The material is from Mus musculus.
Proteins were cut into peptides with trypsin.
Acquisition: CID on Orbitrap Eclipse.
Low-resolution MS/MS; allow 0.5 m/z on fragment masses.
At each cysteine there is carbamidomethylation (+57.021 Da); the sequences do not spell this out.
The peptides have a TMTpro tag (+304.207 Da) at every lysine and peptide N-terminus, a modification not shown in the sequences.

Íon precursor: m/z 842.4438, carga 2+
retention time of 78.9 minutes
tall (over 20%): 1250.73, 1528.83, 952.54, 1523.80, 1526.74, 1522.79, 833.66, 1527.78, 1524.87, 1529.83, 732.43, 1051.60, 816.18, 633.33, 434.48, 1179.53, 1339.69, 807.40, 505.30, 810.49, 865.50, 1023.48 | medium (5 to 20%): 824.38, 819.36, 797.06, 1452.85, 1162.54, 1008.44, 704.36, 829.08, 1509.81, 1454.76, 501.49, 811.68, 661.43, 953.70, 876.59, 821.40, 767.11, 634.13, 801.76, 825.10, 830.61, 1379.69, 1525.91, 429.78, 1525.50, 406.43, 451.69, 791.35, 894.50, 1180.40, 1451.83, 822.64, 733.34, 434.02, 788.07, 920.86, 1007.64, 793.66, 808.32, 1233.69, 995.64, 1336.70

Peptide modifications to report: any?
No, none.

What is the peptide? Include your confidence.
EAQVSGFCGVLGR (confident, 99%)

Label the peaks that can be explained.
406.43 [a1], 434.48 [b1], 501.49 [y5], 505.30 [b2], 633.33 [b3], 634.13 [b3 isotope], 661.43 [y6], 704.36 [a4], 732.43 [b4], 733.34 [b4 isotope], 819.36 [b5], 833.66 [precursor-H2O 2+], 865.50 [y8], 876.59 [b6], 952.54 [y9], 953.70 [y9 isotope], 995.64 [a7], 1023.48 [b7], 1051.60 [y10], 1162.54 [y11-NH3], 1179.53 [y11], 1180.40 [y11 isotope], 1233.69 [y12-NH3], 1250.73 [y12], 1339.69 [b10], 1452.85 [b11], 1509.81 [b12]